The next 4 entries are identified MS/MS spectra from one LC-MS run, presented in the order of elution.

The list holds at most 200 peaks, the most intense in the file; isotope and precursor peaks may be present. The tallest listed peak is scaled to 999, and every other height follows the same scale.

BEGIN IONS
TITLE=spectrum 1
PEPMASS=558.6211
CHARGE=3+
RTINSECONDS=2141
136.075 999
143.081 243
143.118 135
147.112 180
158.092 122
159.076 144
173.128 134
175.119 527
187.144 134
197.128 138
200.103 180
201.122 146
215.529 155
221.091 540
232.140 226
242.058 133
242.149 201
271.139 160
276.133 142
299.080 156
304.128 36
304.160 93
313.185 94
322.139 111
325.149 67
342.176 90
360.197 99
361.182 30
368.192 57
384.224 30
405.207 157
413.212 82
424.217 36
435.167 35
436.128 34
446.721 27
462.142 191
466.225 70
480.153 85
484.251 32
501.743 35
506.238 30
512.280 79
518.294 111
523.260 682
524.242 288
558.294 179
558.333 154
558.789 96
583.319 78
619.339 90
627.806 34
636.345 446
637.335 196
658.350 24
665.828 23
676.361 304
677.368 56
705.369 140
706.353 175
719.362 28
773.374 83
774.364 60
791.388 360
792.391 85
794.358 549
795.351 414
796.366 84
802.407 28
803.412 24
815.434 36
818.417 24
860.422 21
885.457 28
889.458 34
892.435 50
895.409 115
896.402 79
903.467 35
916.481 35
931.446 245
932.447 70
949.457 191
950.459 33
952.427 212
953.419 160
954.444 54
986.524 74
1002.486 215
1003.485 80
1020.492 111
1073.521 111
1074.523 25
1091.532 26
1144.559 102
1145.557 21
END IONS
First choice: AAVAAQAAAGTDGTLTER (prob. 99%)
PTMs: none | Calculated mass: 1672.8380 Da | Backbone bonds with an ion: 16 of 17 | Order taken from the database: none
Peak annotations:
mz,ion
143.081,b2
158.092,y1-NH3
175.119,y1
200.103,internal-AAG
242.149,b3
271.139,internal-AAQ
304.160,y2
313.185,b4
342.176,internal-AAQA
384.224,b5
405.207,y3
446.721,y8 2+
466.225,y9-H2O 2+
501.743,y10-H2O 2+
512.280,b6
518.294,y4
583.319,b7
619.339,y5
636.345,b8-H2O
637.335,b8-NH3
658.350,y6-H2O
676.361,y6
677.368,y6 M+1
773.374,y7-H2O
774.364,y7-NH3
791.388,y7
792.391,y7 M+1
892.435,y8
931.446,y9-H2O
932.447,y9-H2O M+1
949.457,y9
950.459,y9 M+1
1002.486,y10-H2O
1003.485,y10-H2O M+1
1020.492,y10
1073.521,y11-H2O
1074.523,y11-H2O M+1
1091.532,y11
1144.559,y12-H2O
1145.557,y12-H2O M+1

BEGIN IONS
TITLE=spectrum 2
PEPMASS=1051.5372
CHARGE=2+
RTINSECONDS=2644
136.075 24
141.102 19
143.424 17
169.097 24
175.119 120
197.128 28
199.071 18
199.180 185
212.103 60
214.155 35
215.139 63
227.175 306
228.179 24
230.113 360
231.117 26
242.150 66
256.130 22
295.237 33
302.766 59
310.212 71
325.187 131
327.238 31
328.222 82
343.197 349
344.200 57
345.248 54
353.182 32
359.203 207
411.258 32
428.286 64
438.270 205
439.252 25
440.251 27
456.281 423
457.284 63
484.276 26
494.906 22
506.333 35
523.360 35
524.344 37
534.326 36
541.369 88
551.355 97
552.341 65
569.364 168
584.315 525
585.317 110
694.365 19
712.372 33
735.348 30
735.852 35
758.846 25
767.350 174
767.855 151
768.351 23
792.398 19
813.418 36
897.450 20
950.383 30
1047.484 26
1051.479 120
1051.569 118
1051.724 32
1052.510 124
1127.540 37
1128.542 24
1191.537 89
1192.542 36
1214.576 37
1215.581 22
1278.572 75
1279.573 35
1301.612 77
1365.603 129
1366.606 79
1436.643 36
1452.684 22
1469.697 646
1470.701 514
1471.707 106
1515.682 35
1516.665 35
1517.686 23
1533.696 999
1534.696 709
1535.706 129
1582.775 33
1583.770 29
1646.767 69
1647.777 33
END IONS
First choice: ILTQLPASSGSSM[Oxidation]TQPQPSR (prob. 99%)
PTMs: oxidation on M13 | Calculated mass: 2101.0474 Da | Backbone bonds with an ion: 14 of 19 | Order taken from the database: G10-S11, S12-M13, P16-Q17, P18-S19
Peak annotations:
mz,ion
141.102,internal-PA-CO
169.097,internal-PA
175.119,y1
197.128,internal-LT-H2O
199.180,a2
212.103,internal-TQ-H2O
214.155,internal-QL-CO
215.139,internal-LT
227.175,b2
228.179,b2 M+1
230.113,internal-TQ
231.117,internal-TQ M+1
242.150,internal-QL
256.130,internal-PAS
310.212,b3-H2O
325.187,internal-LTQ-H2O
328.222,b3
343.197,internal-LTQ
344.200,internal-LTQ M+1
359.203,y3
428.286,a4
438.270,b4-H2O
439.252,b4-NH3
440.251,internal-TQLP
456.281,b4
457.284,b4 M+1
541.369,a5
551.355,b5-H2O
552.341,b5-NH3
569.364,b5
584.315,y5
585.317,y5 M+1
694.365,y6-H2O
712.372,y6
735.348,y15-CH4SO 2+
735.852,y15-CH4SO 2+ M+1
767.350,y15 2+
767.855,y15 2+ M+1
768.351,y15 2+ M+2
813.418,y7
1047.484,y9
1127.540,y11-CH4SO
1128.542,y11-CH4SO M+1
1191.537,y11
1192.542,y11 M+1
1214.576,y12-CH4SO
1215.581,y12-CH4SO M+1
1278.572,y12
1279.573,y12 M+1
1301.612,y13-CH4SO
1365.603,y13
1366.606,y13 M+1
1436.643,y14
1469.697,y15-CH4SO
1470.701,y15-CH4SO M+1
1471.707,y15-CH4SO M+2
1515.682,y15-H2O
1516.665,y15-NH3
1533.696,y15
1534.696,y15 M+1
1535.706,y15 M+2
1582.775,y16-CH4SO
1583.770,y16-CH4SO M+1
1646.767,y16
1647.777,y16 M+1

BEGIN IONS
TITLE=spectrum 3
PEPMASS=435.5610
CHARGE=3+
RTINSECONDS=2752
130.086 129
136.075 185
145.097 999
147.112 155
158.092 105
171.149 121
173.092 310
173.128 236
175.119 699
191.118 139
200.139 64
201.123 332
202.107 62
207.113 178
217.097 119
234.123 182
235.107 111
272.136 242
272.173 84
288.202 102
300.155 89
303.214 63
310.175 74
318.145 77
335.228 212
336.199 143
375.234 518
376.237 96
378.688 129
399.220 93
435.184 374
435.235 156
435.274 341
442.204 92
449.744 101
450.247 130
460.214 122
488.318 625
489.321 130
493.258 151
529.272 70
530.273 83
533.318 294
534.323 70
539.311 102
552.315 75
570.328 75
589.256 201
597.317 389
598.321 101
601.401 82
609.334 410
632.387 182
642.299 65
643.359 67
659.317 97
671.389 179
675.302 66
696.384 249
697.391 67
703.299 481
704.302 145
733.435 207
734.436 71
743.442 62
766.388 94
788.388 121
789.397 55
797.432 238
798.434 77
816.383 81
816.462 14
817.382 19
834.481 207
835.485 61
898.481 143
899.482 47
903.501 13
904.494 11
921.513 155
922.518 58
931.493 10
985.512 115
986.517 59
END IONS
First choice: TAFSTTVFM[Oxidation]KR (prob. 99%)
PTMs: oxidation on M9 | Calculated mass: 1303.6595 Da | Backbone bonds with an ion: 9 of 10 | Order taken from the database: T1-A2
Peak annotations:
mz,ion
145.097,a2
158.092,y1-NH3
173.092,b2
175.119,y1
303.214,y2
399.220,y6 2+
449.744,y7 2+
450.247,y3
493.258,y8 2+
533.318,y4-CH4SO
534.323,y4-CH4SO M+1
597.317,y4
598.321,y4 M+1
632.387,y5-CH4SO
696.384,y5
697.391,y5 M+1
733.435,y6-CH4SO
734.436,y6-CH4SO M+1
797.432,y6
798.434,y6 M+1
834.481,y7-CH4SO
835.485,y7-CH4SO M+1
898.481,y7
899.482,y7 M+1
921.513,y8-CH4SO
922.518,y8-CH4SO M+1
985.512,y8
986.517,y8 M+1

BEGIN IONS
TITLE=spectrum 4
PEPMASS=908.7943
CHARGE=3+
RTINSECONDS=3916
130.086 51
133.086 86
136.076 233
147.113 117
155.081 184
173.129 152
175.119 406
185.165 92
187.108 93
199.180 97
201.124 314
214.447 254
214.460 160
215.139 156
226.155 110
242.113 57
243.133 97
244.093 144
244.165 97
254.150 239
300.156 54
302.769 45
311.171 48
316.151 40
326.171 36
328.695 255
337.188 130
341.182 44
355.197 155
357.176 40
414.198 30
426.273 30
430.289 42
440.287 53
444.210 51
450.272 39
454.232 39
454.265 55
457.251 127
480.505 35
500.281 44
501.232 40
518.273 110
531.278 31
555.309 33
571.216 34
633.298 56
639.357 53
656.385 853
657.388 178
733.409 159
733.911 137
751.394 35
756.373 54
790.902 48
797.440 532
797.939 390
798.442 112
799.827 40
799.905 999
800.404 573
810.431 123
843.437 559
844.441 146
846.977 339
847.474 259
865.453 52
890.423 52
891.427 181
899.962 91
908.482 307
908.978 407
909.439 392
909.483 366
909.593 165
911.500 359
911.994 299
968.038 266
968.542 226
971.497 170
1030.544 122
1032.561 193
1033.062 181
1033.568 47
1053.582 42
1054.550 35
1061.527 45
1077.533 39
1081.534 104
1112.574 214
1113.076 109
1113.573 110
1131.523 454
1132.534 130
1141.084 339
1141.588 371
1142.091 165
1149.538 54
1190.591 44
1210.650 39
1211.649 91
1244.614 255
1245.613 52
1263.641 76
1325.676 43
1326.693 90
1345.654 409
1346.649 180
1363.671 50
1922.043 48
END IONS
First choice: LSDQGC[Carbamidomethyl]ELEVGAPANITVVDPEVRR (prob. 99%)
PTMs: carbamidomethylation on C6 | Calculated mass: 2723.3548 Da | Backbone bonds with an ion: 13 of 24 | Order taken from the database: L1-S2, G11-A12, P13-D20, P21-E22, V23-R24
Peak annotations:
mz,ion
173.129,a2
175.119,y1
201.124,b2
316.151,b3
326.171,internal-PEV
328.695,y5 2+
357.176,internal-EVGA
430.289,y3
444.210,b4
501.232,b5
639.357,y5-NH3
656.385,y5
657.388,y5 M+1
733.409,y13 2+
733.911,y13 2+ M+1
797.440,y15 2+
797.939,y15 2+ M+1
798.442,y15 2+ M+2
846.977,y16 2+
847.474,y16 2+ M+1
911.500,y17 2+
911.994,y17 2+ M+1
968.038,y18 2+
968.542,y18 2+ M+1
1032.561,y19 2+
1033.062,y19 2+ M+1
1033.568,y19 2+ M+2
1112.574,y20 2+
1113.076,y20 2+ M+1
1113.573,y20 2+ M+2
1141.084,y21 2+
1141.588,y21 2+ M+1
1142.091,y21 2+ M+2

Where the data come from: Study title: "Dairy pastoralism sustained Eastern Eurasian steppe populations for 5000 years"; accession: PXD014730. Experimental condition: organism: Homo sapiens (ancient); material: dental calculus; extract: demineralized, SP3 protein extraction. Digestion protease: trypsin. The data come from Q Exactive.